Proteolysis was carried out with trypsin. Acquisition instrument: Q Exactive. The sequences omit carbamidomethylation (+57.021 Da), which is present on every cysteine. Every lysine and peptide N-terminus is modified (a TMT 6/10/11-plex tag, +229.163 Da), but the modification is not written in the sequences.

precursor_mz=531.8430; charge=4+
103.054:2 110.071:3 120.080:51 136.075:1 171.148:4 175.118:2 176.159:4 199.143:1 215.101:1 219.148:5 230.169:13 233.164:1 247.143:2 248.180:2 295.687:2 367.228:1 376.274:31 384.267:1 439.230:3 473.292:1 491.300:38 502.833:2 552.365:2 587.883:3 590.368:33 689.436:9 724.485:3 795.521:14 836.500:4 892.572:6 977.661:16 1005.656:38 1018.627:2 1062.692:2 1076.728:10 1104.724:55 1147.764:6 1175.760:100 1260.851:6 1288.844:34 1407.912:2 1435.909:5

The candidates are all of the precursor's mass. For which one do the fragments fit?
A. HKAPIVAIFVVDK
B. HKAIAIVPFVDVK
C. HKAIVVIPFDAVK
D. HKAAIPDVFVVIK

Option A, HKAPIVAIFVVDK.

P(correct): 0.99
Peak assignments:
y1 +K: 376.274
y2 +D: 491.300
y3 +V: 590.368
y3²⁺: 295.687
y4 +V: 689.436
y5 +F: 836.500
b1 +H: 367.228
b2 +K: 724.485
b3 +A: 795.521
b4 +P: 892.572
b5 +I: 1005.656
b6 +V: 1104.724
b7 +A: 1175.760
b8 +I: 1288.844
b9 +F: 1435.909
y2-H2O: 473.292
a5: 977.661
a6: 1076.728
a7: 1147.764
a8: 1260.851
a9: 1407.912
internal-VV-CO: 171.148
internal-VV: 199.143
internal-VD: 215.101
internal-FV-CO: 219.148
internal-FV: 247.143
H immonium: 110.071
F immonium: 120.080
intact tag: 230.169